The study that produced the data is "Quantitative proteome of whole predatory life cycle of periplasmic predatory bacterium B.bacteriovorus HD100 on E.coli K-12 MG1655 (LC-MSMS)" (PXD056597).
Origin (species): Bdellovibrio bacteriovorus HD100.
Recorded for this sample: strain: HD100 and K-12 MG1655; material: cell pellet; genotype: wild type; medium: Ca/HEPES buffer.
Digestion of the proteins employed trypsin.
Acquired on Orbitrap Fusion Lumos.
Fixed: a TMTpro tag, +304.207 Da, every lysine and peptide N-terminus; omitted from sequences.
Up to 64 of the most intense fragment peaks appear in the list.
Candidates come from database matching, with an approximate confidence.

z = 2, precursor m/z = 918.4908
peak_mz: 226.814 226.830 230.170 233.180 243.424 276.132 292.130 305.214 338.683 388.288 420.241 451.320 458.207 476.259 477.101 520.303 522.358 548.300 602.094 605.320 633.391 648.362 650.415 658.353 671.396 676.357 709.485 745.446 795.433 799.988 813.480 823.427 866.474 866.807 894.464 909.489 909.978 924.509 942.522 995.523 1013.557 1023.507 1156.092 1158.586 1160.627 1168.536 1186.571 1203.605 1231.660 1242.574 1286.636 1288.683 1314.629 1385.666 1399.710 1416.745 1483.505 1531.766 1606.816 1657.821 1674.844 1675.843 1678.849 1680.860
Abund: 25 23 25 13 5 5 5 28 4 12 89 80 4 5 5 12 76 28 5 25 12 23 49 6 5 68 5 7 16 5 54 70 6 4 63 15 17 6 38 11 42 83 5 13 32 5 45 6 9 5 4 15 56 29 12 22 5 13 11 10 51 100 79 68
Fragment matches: 451.320 [y1] | 522.358 [y2] | 650.415 [y3] | 813.480 [y4] | 942.522 [y5] | 1013.557 [y6] | 1160.627 [y7] | 1231.660 [y8] | 1288.683 [y9] | 1416.745 [y10] | 420.241 [b1] | 548.300 [b2] | 605.320 [b3] | 676.357 [b4] | 823.427 [b5] | 894.464 [b6] | 1023.507 [b7] | 1186.571 [b8] | 1314.629 [b9] | 1385.666 [b10] | 633.391 [y3-NH3] | 924.509 [y5-H2O] | 1399.710 [y10-NH3] | 658.353 [b4-H2O] | 520.303 [a2] | 648.362 [a4] | 795.433 [a5] | 866.474 [a6] | 1286.636 [a9] | 909.489 [parent-H2O++] | 909.978 [parent-NH3++] | 276.132 [internal GAF] | 292.130 [internal YQ] | 305.214 [intact tag]
Matches:
  DQGAFAEYQAK (prob. 99%)
Molecular formula: C70[13C]14H128N16[15N]4O25
Matched intensity: 68%
Backbone bonds with an ion: 10 of 10
From protein: Succinate dehydrogenase subunit B (sdhB, Q6MRP9)
Species: Bdellovibrio bacteriovorus
Order not shown by the fragments: none